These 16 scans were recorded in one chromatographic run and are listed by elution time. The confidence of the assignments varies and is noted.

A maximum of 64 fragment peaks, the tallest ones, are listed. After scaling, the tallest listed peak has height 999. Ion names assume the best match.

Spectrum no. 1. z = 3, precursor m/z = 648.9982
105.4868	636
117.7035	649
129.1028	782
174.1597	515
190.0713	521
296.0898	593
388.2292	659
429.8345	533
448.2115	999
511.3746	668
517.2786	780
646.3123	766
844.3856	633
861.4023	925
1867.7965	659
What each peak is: 388.23 y4, 511.37 b4, 517.28 y5, 646.31 y6, 844.39 y8-NH3, 861.40 y8
Peptide call: RLLKNN(+0.98)TGDANTEEAAAR
Probability correct: 0.45
Alternative assignments: RLLKN(+0.98)NTGDANTEEAAAR (prob. 0.40); something unlisted (prob. 0.15)

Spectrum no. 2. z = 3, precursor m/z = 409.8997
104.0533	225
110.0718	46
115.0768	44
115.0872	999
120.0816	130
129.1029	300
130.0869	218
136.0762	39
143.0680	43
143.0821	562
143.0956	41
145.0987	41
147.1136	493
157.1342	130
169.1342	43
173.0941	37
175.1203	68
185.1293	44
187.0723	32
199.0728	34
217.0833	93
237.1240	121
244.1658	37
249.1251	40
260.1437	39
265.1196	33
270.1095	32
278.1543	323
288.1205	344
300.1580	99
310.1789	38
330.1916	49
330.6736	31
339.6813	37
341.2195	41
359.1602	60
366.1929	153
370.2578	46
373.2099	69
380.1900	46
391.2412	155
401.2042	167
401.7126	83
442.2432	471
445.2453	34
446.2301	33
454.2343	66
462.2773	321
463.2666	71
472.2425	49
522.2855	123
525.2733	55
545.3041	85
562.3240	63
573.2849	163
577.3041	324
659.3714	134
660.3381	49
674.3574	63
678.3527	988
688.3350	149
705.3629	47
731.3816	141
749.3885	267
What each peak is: 129.10 b2²⁺, 130.09 y1-NH3, 145.10 y3²⁺, 147.11 y1, 300.16 y7-H2O²⁺, 366.19 y9²⁺, 401.71 y10²⁺, 674.36 y8, 731.38 y9
Peptide call: KKAPAGGAADAAAK via the M+1 peak
Probability correct: 0.25
Alternative assignments: something unlisted (prob. 0.75)

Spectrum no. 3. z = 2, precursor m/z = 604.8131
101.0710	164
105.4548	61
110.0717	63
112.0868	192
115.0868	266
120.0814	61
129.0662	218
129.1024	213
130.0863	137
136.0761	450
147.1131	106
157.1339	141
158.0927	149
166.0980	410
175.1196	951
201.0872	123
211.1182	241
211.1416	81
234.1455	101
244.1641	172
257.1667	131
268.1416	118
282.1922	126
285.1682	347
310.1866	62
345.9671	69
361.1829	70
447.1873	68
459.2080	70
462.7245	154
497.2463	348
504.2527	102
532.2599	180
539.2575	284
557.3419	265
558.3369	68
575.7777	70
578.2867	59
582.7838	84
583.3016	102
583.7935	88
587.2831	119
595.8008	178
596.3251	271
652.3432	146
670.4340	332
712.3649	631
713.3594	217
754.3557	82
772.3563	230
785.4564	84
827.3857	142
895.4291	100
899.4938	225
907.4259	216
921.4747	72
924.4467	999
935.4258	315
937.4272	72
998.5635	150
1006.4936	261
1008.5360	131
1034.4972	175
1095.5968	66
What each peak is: 101.07 a2, 112.09 imm. R-NH3, 129.07 b2, 136.08 imm. Y, 158.09 y1-NH3, 175.12 y1, 268.14 b3-NH3, 285.17 b3, 459.21 b9-H2O²⁺, 462.72 y8²⁺, 497.25 b5, 532.26 y9-NH3²⁺, 595.80 precursor-H2O²⁺, 712.36 y6, 754.36 b8-H2O, 772.36 b8, 827.39 y7, 907.43 y8-NH3, 924.45 y8, 935.43 b9, 1006.49 a10, 1034.50 b10
Peptide call: GARPDSSTYVR
Probability correct: 0.90
Explained intensity: 53% | Backbone bonds with an ion: 7 of 10 | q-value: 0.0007

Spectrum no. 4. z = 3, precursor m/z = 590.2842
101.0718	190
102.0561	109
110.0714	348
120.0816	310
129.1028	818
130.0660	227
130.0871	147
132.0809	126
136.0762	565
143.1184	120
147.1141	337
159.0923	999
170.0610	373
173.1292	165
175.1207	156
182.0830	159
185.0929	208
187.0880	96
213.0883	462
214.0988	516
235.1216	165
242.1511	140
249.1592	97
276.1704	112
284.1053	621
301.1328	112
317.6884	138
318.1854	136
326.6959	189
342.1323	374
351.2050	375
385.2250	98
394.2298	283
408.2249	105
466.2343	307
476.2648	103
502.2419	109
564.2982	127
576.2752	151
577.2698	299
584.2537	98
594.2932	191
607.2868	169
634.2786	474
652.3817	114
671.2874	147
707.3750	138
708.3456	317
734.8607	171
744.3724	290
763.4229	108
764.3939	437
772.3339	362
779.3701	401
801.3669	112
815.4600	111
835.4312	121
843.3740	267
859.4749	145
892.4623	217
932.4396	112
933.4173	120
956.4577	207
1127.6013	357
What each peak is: 101.07 imm. Q, 102.06 imm. E, 110.07 imm. H, 136.08 imm. Y, 159.09 imm. W, 182.08 y1, 284.11 b2-NH3, 301.13 b2, 342.13 int PDE, 476.26 int PHLQ, 564.30 y10²⁺, 734.86 y13²⁺, 744.37 y6, 1127.60 y10
Peptide call: WNPDEPSAKPHLQSY
Probability correct: 0.75
Alternative assignments: something unlisted (prob. 0.25)

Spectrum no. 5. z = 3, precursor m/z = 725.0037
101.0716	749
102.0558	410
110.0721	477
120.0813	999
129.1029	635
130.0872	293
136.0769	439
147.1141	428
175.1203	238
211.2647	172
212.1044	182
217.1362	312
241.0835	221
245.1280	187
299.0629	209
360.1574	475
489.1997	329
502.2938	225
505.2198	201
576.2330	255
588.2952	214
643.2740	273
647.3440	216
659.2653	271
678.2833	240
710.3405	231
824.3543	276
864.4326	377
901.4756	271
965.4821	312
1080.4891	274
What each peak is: 101.07 imm. Q, 102.06 imm. E, 120.08 imm. F, 129.10 y1-H2O, 130.09 y1-NH3, 147.11 y1, 217.14 a2, 245.13 b2, 360.16 b3, 489.20 b4, 502.29 y4, 576.23 b5, 659.27 b6-H2O, 824.35 b7, 864.43 y7, 901.48 y8-CH4SO, 965.48 y8, 1080.49 b10
Peptide call: PFDESTFQGAQTSQM(+15.99)QLNK
Probability correct: 0.99
Explained intensity: 68% | Backbone bonds with an ion: 10 of 18 | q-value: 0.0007

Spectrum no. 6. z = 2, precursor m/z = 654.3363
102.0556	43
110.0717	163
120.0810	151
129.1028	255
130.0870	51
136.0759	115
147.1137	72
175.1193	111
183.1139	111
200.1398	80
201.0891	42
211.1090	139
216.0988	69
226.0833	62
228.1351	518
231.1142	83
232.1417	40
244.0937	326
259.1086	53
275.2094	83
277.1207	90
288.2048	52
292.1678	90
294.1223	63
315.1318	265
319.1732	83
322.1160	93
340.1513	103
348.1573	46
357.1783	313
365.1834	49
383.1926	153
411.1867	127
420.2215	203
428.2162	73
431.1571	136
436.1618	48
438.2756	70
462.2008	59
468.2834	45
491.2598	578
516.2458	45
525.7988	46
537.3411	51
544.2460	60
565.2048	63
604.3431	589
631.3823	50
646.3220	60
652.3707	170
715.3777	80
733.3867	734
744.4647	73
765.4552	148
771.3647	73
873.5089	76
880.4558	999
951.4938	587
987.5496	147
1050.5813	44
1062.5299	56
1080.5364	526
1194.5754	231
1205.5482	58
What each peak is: 102.06 imm. E, 120.08 imm. F, 175.12 y1, 200.14 a2, 201.09 int EA, 211.11 b2-NH3, 216.10 int NE-CO, 226.08 int NE-H2O, 228.14 b2, 232.14 y2, 244.09 int NE, 259.11 int FE-H2O, 277.12 int FE, 315.13 int NEA, 319.17 y3, 340.15 b3-NH3, 348.16 int EAF, 357.18 b3, 411.19 b4-NH3, 420.22 y4, 428.22 b4, 462.20 int NEAF, 491.26 y5, 604.34 y6, 715.38 y7-H2O, 733.39 y7, 880.46 y8, 951.49 y9, 1062.53 y10-H2O, 1080.54 y10, 1194.58 y11
Peptide call: INEAFEIATSGR
Probability correct: 0.99
Explained intensity: 72% | Backbone bonds with an ion: 11 of 11 | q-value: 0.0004

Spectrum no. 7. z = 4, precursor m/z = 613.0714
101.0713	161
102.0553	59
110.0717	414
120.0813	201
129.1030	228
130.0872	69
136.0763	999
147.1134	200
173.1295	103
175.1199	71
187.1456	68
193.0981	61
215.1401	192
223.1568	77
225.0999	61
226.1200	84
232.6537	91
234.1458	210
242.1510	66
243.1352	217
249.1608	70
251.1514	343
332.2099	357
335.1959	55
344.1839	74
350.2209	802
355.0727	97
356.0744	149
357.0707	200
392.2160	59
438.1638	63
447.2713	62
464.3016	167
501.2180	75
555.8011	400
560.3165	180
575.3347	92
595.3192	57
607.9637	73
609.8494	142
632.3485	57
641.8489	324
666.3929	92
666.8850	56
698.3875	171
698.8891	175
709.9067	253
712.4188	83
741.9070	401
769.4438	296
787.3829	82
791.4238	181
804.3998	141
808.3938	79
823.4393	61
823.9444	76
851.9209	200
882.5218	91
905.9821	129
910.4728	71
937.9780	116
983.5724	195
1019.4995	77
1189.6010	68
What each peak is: 101.07 imm. Q, 110.07 imm. H, 129.10 y1-H2O, 130.09 y1-NH3, 136.08 imm. Y, 147.11 y1, 223.16 a2, 226.12 int PQ, 234.15 y2, 251.15 b2, 332.21 b3-H2O, 335.20 y3, 350.22 b3, 392.22 y4, 447.27 b4, 560.32 y10²⁺, 575.33 b5, 609.85 y11-CH4SO²⁺, 632.35 b6, 641.85 y11²⁺, 666.39 y12-CH4SO²⁺, 698.39 y12²⁺, 698.89 y12²⁺ M+1, 709.91 y13-CH4SO²⁺, 741.91 y13²⁺, 787.38 b8-NH3, 791.42 b14-H2O²⁺, 804.40 b8, 823.44 y14²⁺, 823.94 y14²⁺ M+1, 937.98 y17²⁺
Peptide call: HLVPQGN(+0.98)GYSLYIRPTM(+15.99)IGTSK
Probability correct: 0.95
Explained intensity: 63% | Backbone bonds with an ion: 14 of 21 | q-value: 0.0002

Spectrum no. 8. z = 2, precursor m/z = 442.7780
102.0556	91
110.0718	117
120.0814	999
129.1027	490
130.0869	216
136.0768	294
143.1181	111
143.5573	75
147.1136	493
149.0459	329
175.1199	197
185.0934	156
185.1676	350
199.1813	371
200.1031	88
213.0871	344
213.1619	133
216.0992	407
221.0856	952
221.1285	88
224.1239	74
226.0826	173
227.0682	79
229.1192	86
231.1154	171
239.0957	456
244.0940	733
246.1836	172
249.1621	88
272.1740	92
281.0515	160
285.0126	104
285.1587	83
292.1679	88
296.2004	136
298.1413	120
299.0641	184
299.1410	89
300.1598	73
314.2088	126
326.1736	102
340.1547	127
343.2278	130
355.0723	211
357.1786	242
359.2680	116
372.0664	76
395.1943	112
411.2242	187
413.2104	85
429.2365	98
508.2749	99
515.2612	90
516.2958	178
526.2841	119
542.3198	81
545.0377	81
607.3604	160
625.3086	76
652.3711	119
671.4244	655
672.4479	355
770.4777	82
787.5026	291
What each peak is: 129.10 y1-H2O, 130.09 y1-NH3, 147.11 y1, 185.09 a2, 213.09 b2, 246.18 y2, 326.17 b3, 359.27 y3, 395.19 b4-H2O, 413.21 b4, 508.27 b5-H2O, 526.28 b5, 770.48 y7-NH3, 787.50 y7
Peptide call: PDLSLIVK
Probability correct: 0.99
Explained intensity: 21% | Backbone bonds with an ion: 7 of 7 | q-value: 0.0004

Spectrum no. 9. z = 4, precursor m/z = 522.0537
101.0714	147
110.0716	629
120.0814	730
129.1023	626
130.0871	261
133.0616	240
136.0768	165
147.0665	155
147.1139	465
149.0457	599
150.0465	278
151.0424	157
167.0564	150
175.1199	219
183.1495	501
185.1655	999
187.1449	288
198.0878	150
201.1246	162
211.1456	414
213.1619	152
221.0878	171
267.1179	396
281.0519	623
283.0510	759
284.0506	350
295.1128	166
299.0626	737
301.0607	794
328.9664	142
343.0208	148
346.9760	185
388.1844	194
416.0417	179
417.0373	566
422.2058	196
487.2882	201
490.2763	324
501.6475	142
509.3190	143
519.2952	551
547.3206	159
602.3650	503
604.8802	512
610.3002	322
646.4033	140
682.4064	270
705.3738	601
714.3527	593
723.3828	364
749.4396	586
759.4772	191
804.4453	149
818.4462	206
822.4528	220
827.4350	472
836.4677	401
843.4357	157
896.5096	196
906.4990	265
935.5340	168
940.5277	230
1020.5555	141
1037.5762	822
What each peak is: 101.07 imm. Q, 110.07 imm. H, 129.10 y1-H2O, 130.09 y1-NH3, 147.11 y1, 185.17 a2, 213.16 b2, 519.30 y9²⁺, 610.30 y5-NH3, 714.35 y6, 804.45 b9-H2O, 822.45 b9, 827.44 y7, 935.53 b10, 940.53 y8, 1020.56 y9-NH3, 1037.58 y9
Peptide call: VIGGHSGITIIPLISQTNHK
Probability correct: 0.90
Explained intensity: 31% | Backbone bonds with an ion: 8 of 19 | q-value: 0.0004

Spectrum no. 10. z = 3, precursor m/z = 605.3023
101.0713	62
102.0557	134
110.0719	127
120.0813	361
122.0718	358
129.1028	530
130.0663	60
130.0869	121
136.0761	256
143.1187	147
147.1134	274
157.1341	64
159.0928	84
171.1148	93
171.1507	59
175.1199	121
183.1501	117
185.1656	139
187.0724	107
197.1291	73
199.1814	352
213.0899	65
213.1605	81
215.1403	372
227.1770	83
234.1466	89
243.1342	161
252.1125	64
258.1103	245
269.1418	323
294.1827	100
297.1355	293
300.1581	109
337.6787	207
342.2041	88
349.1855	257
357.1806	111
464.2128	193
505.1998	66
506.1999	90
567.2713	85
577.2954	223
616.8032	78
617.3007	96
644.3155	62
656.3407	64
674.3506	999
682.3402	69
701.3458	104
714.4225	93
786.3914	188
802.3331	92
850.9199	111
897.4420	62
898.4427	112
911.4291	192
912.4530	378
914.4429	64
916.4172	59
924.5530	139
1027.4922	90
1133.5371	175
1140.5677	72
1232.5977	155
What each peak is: 102.06 imm. E, 120.08 imm. F, 175.12 y1, 215.14 a2, 243.13 b2, 300.16 b3, 337.68 y6²⁺, 349.19 y3, 464.21 y4, 577.30 y5, 656.34 y6-H2O, 674.35 y6, 701.35 y12²⁺, 786.39 y14²⁺, 850.92 y15²⁺, 911.43 b8, 1140.57 b10
Peptide call: LEGIDVFDTKPLDSSR plus a sodium ion in place of a proton (+21.982 Da), site not determined
Probability correct: 0.90

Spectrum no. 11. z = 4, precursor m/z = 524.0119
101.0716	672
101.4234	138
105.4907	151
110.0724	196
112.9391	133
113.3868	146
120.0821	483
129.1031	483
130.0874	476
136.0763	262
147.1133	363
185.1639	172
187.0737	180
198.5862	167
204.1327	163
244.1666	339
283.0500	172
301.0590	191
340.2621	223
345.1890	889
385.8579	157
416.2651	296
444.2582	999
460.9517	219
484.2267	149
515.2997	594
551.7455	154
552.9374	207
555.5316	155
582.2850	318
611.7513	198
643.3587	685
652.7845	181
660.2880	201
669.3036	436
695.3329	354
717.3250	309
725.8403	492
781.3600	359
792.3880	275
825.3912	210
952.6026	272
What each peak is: 101.07 imm. Q, 110.07 imm. H, 129.10 y1-H2O, 130.09 y1-NH3, 147.11 y1, 187.07 int DA, 345.19 b3, 416.27 a4, 444.26 b4, 484.23 y12³⁺, 515.30 b5, 582.29 b15³⁺, 643.36 b6, 660.29 y11-H2O²⁺, 669.30 y11²⁺, 717.33 y12-NH3²⁺, 725.84 y12²⁺, 781.36 y13-NH3²⁺, 825.39 y14²⁺
Peptide call: RSTVAQLVQTLEQHDAMK plus a calcium ion in place of two protons (+37.947 Da), site not determined
Probability correct: 0.40
Alternative assignments: something unlisted (prob. 0.60)

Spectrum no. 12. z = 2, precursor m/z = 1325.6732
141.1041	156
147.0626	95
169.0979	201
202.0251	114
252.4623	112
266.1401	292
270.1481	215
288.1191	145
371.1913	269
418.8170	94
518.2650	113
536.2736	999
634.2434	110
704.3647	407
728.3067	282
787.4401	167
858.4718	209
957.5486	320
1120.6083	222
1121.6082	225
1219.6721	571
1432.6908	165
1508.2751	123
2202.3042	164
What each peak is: 169.10 b2-NH3, 270.15 int PAT, 371.19 int PATT, 518.27 y5-H2O, 536.27 y5, 704.36 y7, 787.44 b8, 858.47 b9, 957.55 b10, 1120.61 b11, 1121.61 b11 M+1, 1219.67 b12
Peptide call: KGSVTSVQAVYVPADDLTDPAPATTF
Probability correct: 0.90
Explained intensity: 68% | Backbone bonds with an ion: 7 of 25 | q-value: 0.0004

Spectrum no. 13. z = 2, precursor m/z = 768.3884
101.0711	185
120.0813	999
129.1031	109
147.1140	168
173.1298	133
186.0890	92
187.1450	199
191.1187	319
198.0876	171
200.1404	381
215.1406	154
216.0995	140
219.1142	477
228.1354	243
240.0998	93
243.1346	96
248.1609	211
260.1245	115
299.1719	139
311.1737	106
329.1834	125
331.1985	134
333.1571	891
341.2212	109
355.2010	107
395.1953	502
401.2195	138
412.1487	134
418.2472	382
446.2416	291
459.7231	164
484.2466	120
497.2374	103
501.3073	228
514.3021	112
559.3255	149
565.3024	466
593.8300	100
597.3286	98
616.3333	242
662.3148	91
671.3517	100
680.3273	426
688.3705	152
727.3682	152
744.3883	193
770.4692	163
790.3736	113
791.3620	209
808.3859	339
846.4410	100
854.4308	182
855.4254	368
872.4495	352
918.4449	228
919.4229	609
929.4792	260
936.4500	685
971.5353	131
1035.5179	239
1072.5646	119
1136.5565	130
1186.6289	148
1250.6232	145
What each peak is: 101.07 imm. Q, 129.10 y1-H2O, 147.11 y1, 248.16 y2, 311.17 int TLN-H2O, 329.18 int TLN, 331.20 y3-CH4SO, 395.20 y3, 459.72 y8-H2O²⁺, 484.25 b5-NH3, 501.31 y5-CH4SO, 565.30 y5, 616.33 y6-CH4SO, 662.31 y6-H2O, 680.33 y6, 744.39 y7-CH4SO, 790.37 y7-H2O, 791.36 y7-NH3, 808.39 y7, 872.45 y8-CH4SO, 918.44 y8-H2O, 919.42 y8-NH3, 936.45 y8, 1035.52 y9, 1072.56 y10-CH4SO, 1136.56 y10, 1250.62 y11
Peptide call: ATLNTVQQDGIM(+15.99)TK
Probability correct: 0.90
Explained intensity: 45% | Backbone bonds with an ion: 10 of 13 | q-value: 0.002

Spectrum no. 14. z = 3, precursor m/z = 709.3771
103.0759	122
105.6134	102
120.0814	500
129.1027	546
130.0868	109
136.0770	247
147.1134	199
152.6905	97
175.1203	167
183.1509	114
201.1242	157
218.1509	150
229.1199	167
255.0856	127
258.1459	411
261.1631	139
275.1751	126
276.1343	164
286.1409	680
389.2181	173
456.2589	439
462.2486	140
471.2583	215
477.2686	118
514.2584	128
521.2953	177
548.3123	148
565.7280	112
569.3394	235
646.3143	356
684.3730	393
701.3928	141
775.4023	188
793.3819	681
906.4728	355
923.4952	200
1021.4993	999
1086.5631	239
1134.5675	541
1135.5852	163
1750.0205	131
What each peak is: 120.08 imm. F, 129.10 y1-H2O, 130.09 y1-NH3, 136.08 imm. Y, 147.11 y1, 201.12 y2-NH3, 218.15 y2, 456.26 b4, 462.25 y9²⁺, 471.26 b8²⁺, 477.27 y5, 548.31 y6, 569.34 b5, 684.37 b6, 923.50 y9, 1086.56 y10
Peptide call: RAIDLN(+0.98)KEVYDFLASATAK
Probability correct: 0.90
Explained intensity: 38% | Backbone bonds with an ion: 10 of 18

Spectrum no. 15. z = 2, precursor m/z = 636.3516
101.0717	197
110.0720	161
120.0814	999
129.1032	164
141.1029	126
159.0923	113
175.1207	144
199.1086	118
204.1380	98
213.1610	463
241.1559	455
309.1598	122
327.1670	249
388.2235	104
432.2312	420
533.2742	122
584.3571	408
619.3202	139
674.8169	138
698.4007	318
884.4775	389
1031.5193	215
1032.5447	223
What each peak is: 120.08 imm. F, 159.09 imm. W, 175.12 y1, 213.16 a2, 241.16 b2, 388.22 b3, 584.36 y5, 698.40 y6, 884.48 b7
Peptide call: (+26.02)-TLFWNPVVNR
Probability correct: 0.85
Alternative assignments: something unlisted (prob. 0.15)
Explained intensity: 58% | Backbone bonds with an ion: 6 of 9 | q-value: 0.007

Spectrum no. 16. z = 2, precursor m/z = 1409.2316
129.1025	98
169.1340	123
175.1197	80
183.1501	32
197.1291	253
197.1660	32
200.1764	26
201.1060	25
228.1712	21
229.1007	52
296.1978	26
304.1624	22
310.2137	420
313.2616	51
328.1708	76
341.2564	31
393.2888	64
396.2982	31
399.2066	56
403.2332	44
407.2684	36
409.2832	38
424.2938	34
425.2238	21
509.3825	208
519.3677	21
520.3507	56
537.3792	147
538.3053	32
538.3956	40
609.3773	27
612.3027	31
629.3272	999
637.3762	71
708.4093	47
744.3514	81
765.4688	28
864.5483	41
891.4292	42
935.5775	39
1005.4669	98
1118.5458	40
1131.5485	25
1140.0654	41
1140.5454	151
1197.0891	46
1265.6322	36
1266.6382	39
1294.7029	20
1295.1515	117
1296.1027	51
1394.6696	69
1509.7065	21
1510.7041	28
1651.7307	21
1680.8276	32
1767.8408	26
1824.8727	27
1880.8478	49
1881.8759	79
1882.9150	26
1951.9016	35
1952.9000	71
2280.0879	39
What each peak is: 169.13 int VP-CO, 175.12 y1, 197.13 int VP, 200.18 a2, 201.11 int PM-CO, 228.17 b2, 229.10 int PM, 296.20 int VPV, 304.16 y2, 310.21 int PVL, 328.17 int PMV, 396.30 a4, 399.21 int PMVA, 403.23 y3, 407.27 b4-NH3, 409.28 int VPVL, 424.29 b4, 509.38 a5, 519.37 b5-H2O, 520.35 b5-NH3, 537.38 b5, 538.31 int PVLPM, 612.30 y5-NH3, 629.33 y5, 637.38 int PVLPMV, 744.35 y6, 765.47 b7, 864.55 b8, 891.43 y7, 935.58 b9, 1005.47 y8, 1118.55 y9, 1265.63 y10, 1266.64 y10 M+1, 1394.67 y11, 1509.71 y12, 1510.70 y12 M+1, 1880.85 y17, 1951.90 y18, 1952.90 y18 M+1
Peptide call: KVPVLPMVAGGSGLDEFINFDPEVER via the M+2 peak
Probability correct: 0.99
Explained intensity: 76% | Backbone bonds with an ion: 17 of 25 | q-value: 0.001

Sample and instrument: The sample was obtained from Saccharomyces cerevisiae. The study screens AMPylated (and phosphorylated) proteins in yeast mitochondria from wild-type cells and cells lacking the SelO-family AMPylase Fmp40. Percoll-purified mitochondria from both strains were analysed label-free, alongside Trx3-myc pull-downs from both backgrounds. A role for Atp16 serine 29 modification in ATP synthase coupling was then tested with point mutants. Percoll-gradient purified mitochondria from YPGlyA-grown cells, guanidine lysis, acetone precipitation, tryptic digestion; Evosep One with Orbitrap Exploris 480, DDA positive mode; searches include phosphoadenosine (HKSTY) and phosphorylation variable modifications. Conditions of this sample: material: mitochondria; genotype: wild type; method: Orbitrap Exploris 480, DDA positive mode. The enzyme used for digestion was trypsin. Note that fragmentation was by HCD.